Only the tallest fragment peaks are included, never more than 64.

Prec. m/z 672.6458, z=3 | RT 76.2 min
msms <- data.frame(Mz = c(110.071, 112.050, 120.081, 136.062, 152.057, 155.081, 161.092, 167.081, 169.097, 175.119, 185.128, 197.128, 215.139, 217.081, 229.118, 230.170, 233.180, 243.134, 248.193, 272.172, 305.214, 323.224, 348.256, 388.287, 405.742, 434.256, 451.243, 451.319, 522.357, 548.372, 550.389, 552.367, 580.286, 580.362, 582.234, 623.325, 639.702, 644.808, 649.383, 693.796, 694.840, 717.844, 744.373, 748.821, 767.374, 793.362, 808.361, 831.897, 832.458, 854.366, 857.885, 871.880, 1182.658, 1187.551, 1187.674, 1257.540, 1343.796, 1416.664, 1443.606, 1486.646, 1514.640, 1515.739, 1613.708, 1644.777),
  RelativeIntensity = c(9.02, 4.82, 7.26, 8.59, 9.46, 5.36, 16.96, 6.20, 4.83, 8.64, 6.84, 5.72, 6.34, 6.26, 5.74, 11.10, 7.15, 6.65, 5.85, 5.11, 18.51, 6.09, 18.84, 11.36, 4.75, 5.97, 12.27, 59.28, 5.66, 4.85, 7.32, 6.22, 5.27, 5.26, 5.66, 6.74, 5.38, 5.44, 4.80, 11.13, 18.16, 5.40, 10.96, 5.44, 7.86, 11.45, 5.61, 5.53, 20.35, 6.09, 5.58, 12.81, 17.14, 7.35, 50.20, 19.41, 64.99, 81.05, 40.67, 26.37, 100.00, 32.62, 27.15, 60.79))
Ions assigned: y2 161.092, b5 832.458, b8 1257.540, b9^2+ 693.796, b10 1443.606, b11 1514.640, b12 1613.708, b13^2+ 871.880, b6-H3PO4^2+ 451.243, b8-H3PO4^2+ 580.286, b9-H3PO4^2+ 644.808, b11-H3PO4 1416.664, b11-H2O^2+ 748.821, b12-H3PO4 1515.739, b13-H3PO4 1644.777, a1 348.256, a11 1486.646, int(LA) 185.128, int(EL-CO) 215.139, int(VE) 229.118, int(EL) 243.134, tag ion 305.214
Putative peptide: [+304.2071]-ANRADS[+79.9663]EEEGAVELAA
Confidence in the match: confident
Molecular formula: C73[13C]7H132N21[15N]2O35P | Monoisotopic mass: 2014.9169 Da | Precursor error: -0.7 ppm | Cleavages seen: 8 of 15 | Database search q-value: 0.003 | Observed mass: 2014.916 Da

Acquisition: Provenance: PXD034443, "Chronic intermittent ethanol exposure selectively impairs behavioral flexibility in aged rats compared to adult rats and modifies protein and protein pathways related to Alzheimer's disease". Sample organism: Rattus norvegicus. The sample: material: hippocampus; time: aged (70 weeks old at start); extract: phosphopeptide enrichment; tmt mix: ethanol gavage and water gavage rats; fraction: 11. Proteolytic enzyme: trypsin. Source instrument: Q Exactive HF.